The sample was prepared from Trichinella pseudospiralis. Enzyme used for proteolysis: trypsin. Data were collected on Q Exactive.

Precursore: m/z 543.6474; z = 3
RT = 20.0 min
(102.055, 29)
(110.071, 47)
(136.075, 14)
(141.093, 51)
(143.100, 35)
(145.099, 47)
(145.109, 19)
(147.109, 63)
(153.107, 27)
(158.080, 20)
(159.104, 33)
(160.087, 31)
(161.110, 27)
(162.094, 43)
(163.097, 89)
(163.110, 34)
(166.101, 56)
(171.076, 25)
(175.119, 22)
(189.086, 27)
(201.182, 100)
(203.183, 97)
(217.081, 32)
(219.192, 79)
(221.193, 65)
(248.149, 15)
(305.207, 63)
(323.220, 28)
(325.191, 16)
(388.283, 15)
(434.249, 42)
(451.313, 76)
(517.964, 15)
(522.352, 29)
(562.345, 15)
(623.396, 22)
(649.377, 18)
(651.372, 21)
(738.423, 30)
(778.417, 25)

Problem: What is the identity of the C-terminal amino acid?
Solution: K, lysine.

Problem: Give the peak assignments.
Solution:
mz,ion
102.055,Imm-E
189.086,a2+
217.081,b2+
305.207,tag ion
325.191,b3++
451.313,y1+
522.352,y2+
623.396,y3+
649.377,b3+
738.423,y4+
778.417,b4+

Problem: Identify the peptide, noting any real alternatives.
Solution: TDK(itraq8)ELDTAK(itraq8) (confident, 99%)